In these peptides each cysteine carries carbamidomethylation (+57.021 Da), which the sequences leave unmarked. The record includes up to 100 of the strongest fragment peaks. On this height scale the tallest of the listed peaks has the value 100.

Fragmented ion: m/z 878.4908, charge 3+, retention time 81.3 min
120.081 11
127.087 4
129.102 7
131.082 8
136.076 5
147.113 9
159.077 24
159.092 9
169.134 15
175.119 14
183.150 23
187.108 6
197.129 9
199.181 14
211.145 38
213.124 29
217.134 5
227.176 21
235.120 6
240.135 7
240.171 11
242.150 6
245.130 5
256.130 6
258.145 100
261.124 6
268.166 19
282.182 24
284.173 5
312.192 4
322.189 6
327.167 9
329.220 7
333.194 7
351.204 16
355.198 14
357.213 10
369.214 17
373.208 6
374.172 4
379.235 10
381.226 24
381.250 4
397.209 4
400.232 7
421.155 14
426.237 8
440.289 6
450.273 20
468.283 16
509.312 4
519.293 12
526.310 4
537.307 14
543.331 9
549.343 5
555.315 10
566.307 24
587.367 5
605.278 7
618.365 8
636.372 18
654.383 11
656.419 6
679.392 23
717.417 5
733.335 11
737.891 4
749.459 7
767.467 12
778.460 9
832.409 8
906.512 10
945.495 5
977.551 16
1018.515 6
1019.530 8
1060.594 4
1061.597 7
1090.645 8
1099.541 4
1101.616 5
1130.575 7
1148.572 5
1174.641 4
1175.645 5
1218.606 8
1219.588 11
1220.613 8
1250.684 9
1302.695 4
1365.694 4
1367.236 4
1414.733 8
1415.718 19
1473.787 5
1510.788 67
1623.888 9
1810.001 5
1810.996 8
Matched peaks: y1 = 147.113 | y2 = 284.173 | y3 = 381.226 | y5 = 566.307 | y6 = 679.392 | y7 = 778.460 | y8 = 906.512 | y9 = 977.551 | y10 = 1090.645 | y11 = 1250.684 | y13 = 1510.788 | y14 = 1623.888 | b2 = 159.077 | b3 = 258.145 | b4 = 357.213 | y1-18 = 129.102 | y10-17(2+) = 537.307 | b3-18 = 240.135 | b6-18 = 549.343 | a2 = 131.082 | a4 = 329.220 | int PLA = 282.182 | int PLAS = 369.214 | int SVSV = 373.208 | int VPLA = 381.250 | int PYC = 421.155 | int PLASV = 468.283 | int PLASVS = 555.315 | int PYCLA = 605.278 | int PYCLAQ = 733.335 | Y immonium = 136.076
Candidate sequences:
1) SAVVPLASVSVIPYCLAQVLGQPHK 98%
PTMs: only the fixed ones
Chemical formula: C120H197N31O33S
Calculated mass: 2632.4411 Da
Precursor mass error: +3.6 ppm
Intensity explained: 45%
Bond coverage: 15 of 24
Protein match: Glucose-6-phosphatase catalytic subunit 1 (G6PC1, P35575)
Location: 330-354
Taxon: Homo sapiens
Precursor neutral mass: 2632.451 Da
Order not shown by the fragments: S1-A2, P5-V11, P13-Y14, G21-Q22

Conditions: Sample source (organism): Homo sapiens. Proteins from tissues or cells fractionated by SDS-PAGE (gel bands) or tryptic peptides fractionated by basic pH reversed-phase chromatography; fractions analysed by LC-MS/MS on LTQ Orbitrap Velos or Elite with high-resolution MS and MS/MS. The digestion used trypsin. Acquired with HCD fragmentation.